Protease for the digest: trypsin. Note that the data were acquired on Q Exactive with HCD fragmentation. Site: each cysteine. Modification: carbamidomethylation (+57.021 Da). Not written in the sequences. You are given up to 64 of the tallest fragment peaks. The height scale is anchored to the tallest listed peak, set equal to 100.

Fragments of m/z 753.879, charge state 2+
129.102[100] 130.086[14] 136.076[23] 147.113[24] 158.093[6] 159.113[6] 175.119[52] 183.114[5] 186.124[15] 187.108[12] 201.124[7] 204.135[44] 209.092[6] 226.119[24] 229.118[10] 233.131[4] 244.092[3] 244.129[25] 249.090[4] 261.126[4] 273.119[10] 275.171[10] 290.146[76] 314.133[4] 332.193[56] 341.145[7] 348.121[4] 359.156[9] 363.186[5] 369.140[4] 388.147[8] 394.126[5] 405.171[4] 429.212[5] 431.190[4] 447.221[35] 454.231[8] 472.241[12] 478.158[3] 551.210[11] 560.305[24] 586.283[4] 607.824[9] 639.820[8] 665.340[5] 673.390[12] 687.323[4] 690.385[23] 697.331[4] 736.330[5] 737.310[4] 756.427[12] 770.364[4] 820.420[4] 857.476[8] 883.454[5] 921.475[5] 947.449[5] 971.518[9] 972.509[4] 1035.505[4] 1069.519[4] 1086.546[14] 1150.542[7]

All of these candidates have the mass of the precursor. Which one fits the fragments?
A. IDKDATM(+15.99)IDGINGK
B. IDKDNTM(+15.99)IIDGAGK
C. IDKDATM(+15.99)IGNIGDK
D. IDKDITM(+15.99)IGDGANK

IDKDNTM(+15.99)IIDGAGK, candidate B. In terms of matched b and y ions, the counts are 8 for A, 18 for B, 7 for C and 8 for D.

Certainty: high
Fragment matches: 129.102 (y1-H2O); 130.086 (y1-NH3); 147.113 (y1); 186.124 (y2-H2O); 187.108 (y2-NH3); 201.124 (a2); 204.135 (y2); 229.118 (b2); 244.092 (internal DGA); 275.171 (y3); 332.193 (y4); 359.156 (internal DKD); 429.212 (y5-H2O); 447.221 (y5); 454.231 (b4-H2O); 472.241 (b4); 478.158 (internal DNTM(+15.99)); 560.305 (y6); 586.283 (b5); 607.824 (y12-CH4SO++); 639.820 (y12++); 665.340 (y13-CH4SO++); 673.390 (y7); 687.323 (b6); 697.331 (y13++); 756.427 (y8-CH4SO); 770.364 (b7-CH4SO); 820.420 (y8); 857.476 (y9-CH4SO); 883.454 (b8-CH4SO); 921.475 (y9); 947.449 (b8); 971.518 (y10-CH4SO); 1035.505 (y10); 1086.546 (y11-CH4SO); 1150.542 (y11)